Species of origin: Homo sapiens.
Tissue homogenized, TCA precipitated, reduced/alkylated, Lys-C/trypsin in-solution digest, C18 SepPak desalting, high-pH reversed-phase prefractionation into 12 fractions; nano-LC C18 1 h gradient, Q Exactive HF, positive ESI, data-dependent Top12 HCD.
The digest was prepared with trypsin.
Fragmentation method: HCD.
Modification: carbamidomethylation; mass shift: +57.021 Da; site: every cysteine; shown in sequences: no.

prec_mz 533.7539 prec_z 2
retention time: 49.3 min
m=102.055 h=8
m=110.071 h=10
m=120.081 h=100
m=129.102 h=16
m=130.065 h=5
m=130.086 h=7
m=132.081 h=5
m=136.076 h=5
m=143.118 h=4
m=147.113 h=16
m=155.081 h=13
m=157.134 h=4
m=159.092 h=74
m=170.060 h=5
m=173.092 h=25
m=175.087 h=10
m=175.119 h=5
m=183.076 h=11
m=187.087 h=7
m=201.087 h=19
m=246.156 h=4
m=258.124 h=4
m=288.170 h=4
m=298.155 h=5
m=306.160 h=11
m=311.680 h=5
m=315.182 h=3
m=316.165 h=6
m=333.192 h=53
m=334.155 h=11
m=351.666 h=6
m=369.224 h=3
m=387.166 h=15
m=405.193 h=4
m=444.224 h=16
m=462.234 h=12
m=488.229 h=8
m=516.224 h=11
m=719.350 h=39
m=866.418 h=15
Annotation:
mz,ion
147.113,y1
333.192,y2
462.234,y3
719.350,y5
866.418,y6
201.087,b2
129.102,y1-H2O
130.086,y1-NH3
315.182,y2-H2O
316.165,y2-NH3
444.224,y3-H2O
351.666,y5-NH3 2+
183.076,b2-H2O
516.224,b4-H2O
102.055,a1
173.092,a2
258.124,internal-WA
306.160,internal-FW-CO
334.155,internal-FW
387.166,internal-WAE
405.193,internal-AFW
120.081,imm. F
159.092,imm. W
Match: EAFWAEWK [secure]
Modified residues: none; Calculated mass: 1065.4920 Da; Backbone bonds with an ion: 5 of 7; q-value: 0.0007; From protein: Telethonin (TCAP, O15273); Location: 19-26; Species: Homo sapiens; Neutral mass: 1065.493 Da; Order not shown by the fragments: E1-A2, W4-A5